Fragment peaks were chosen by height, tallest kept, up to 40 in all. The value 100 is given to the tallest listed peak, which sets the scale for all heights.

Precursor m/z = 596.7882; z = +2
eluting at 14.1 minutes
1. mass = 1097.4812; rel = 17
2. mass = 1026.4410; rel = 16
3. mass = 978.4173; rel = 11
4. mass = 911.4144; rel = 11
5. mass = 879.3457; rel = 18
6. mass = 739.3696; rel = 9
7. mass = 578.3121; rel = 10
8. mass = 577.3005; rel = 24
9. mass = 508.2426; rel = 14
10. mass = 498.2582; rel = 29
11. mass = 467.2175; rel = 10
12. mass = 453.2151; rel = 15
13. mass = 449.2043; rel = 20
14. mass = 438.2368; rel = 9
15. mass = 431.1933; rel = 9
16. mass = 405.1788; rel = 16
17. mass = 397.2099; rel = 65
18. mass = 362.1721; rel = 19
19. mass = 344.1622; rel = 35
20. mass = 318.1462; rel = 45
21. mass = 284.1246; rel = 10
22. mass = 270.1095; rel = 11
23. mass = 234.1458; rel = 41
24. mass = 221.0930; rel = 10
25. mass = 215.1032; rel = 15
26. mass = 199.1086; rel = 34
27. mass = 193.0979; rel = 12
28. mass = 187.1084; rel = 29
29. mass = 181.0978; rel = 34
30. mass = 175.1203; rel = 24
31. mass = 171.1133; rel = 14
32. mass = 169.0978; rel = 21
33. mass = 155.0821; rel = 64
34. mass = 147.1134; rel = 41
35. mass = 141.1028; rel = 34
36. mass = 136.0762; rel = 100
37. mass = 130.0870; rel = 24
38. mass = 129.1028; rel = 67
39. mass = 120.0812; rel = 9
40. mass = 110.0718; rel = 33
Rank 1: ISSDEGGVEATK - 0.60
Measured neutral mass: 1191.562 Da
What each peak is: 129.1028 [y1-H2O+], 130.0870 [y1-NH3+], 147.1134 [y1+], 453.2151 [y9++]

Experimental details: Proteins were digested with trypsin. Ions fragmented via HCD.